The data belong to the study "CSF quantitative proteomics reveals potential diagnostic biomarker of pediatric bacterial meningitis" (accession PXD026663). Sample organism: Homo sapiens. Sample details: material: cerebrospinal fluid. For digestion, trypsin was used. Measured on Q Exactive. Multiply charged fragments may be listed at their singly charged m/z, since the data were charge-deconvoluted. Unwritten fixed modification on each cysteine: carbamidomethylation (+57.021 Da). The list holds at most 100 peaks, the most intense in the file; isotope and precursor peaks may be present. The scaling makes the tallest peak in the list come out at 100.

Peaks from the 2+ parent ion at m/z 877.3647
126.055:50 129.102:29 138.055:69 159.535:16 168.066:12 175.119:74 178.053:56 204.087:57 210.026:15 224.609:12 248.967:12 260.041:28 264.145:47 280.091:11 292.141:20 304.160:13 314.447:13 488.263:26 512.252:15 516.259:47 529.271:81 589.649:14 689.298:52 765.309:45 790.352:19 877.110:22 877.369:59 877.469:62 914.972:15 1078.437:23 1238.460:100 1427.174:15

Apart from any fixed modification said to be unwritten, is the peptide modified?
Yes. What should be reported: cyclisation to pyroglutamate on the N-terminus.

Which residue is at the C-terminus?
R (arginine).

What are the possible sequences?
[Gln->pyro-Glu]-QLPGHCCQTCPQER
Est. probability: 0.99

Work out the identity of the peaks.
175.119  y1
292.141  internal-PGH
304.160  y2
488.263  a5
512.252  y4-NH3
516.259  b5
529.271  y4
689.298  y5
765.309  y12^2+
790.352  y6
1078.437  y8
1238.460  y9

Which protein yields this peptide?
Chordin (CHRD, Q9H2X0), residues 116 to 129.

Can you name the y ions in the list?
y1, y2, y4, y5, y6, y8, y9 and y12.

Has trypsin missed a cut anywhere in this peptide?
Zero.